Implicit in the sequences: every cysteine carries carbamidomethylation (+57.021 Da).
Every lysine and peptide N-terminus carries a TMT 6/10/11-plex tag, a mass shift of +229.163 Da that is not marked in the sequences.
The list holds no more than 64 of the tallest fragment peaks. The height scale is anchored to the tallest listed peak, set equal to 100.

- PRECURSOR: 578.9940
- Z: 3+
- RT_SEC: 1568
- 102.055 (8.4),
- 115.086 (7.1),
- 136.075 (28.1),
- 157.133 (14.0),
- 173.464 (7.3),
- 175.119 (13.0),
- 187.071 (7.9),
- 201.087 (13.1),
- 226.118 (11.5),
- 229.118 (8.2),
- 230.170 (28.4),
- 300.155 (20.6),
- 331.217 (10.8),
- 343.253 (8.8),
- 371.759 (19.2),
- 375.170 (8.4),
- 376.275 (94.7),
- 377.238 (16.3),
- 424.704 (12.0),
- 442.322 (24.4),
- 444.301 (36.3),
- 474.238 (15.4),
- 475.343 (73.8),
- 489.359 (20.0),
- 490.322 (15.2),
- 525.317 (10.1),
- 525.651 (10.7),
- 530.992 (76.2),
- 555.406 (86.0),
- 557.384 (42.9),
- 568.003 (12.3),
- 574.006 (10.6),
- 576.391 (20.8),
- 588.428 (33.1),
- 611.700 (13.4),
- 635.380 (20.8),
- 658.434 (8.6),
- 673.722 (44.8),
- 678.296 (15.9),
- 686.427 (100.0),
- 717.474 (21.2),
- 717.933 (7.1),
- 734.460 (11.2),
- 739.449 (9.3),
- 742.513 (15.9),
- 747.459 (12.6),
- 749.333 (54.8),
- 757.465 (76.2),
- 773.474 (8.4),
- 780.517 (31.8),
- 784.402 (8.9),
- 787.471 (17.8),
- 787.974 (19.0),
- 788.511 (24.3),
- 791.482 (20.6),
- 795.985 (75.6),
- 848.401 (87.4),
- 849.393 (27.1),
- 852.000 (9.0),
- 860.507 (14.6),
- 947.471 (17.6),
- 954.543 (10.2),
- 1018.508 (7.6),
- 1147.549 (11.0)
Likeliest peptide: EM(+15.99)GDAVVAELVK 99%
Modified residues: oxidation on M2; Formula: C70[13C]8H133N15[15N]2O24S; Calculated mass: 1733.9639 Da; Bond coverage: 8 of 11; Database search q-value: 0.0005; From protein: 3-isopropylmalate dehydrogenase (CTHT_0023800, G0S522); Protein positions: 1140-1151; Species: Chaetomium thermophilum; Precursor neutral mass: 1733.960 Da; Order not shown by the fragments: E1-D4
Assigned peaks: 376.275 y1 +K | 475.343 y2 +V | 588.428 y3 +L | 717.474 y4 +E | 788.511 y5 +A | 678.296 b4 | 749.333 b5 +A | 848.401 b6 +V | 947.471 b7 +V | 1018.508 b8 +A | 1147.549 b9 +E | 784.402 b6-CH4SO | 331.217 a1 | 300.155 internal VAE | 102.055 E immonium | 230.170 tag ion

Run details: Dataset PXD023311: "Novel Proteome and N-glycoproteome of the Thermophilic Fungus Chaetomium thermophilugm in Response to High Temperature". The sample is from Thermochaetoides thermophila. Experimental condition: strain: CGMCC 3.17990; material: mycelium; medium: CCM medium; time: 3 days growth; temperature: 30, 50 and 55 °C mixed in one TMT set; fraction: 12. Protease used: trypsin. Instrument used: Q Exactive Plus. Fragmentation used: HCD.